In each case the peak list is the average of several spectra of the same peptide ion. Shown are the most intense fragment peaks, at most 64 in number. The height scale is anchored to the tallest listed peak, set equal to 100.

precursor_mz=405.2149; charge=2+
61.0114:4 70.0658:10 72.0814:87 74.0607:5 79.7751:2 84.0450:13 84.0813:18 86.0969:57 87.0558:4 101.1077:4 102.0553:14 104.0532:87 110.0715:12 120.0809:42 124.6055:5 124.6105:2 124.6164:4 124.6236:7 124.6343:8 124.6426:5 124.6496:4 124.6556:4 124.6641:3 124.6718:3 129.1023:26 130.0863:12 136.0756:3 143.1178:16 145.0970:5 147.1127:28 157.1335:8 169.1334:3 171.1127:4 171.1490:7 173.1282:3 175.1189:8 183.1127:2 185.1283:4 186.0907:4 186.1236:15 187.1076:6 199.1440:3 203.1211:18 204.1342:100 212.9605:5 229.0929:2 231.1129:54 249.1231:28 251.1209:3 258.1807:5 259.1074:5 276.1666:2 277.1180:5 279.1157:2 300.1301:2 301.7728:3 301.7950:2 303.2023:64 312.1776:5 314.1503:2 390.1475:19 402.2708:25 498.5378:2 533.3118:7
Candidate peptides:
  EFMVVGK	near certain
Calculated mass: 808.4153 Da; Cleavages seen: 5 of 6; Source protein: TDP-N-acetylfucosamine:lipid II N-acetylfucosaminyltransferase (wecF, P56258); Residues: 36-42; Protein's organism: Escherichia coli; Residues the ladder does not order: E1-F2
Ion assignments:
| m/z | ion |
|---|---|
| 72.08 | immonium V |
| 84.05 | immonium E-H2O |
| 84.08 | immonium K-NH3 |
| 101.11 | immonium K |
| 102.06 | a1 |
| 104.05 | immonium M |
| 120.08 | immonium F |
| 129.10 | y1-H2O |
| 130.09 | y1-NH3 |
| 147.11 | y1 |
| 171.15 | int(VV-CO) |
| 186.12 | y2-H2O |
| 187.11 | y2-NH3 |
| 199.14 | int(VV) |
| 203.12 | int(MV-CO) |
| 204.13 | y2 |
| 231.11 | int(MV) |
| 249.12 | a2 |
| 251.12 | int(FM-CO) |
| 259.11 | b2-H2O |
| 277.12 | b2 |
| 279.12 | int(FM) |
| 303.20 | y3 |
| 390.15 | b3-H2O |
| 402.27 | y4 |
| 533.31 | y5 |

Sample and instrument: Sample organism: Escherichia coli. Ion dissociation was performed by HCD.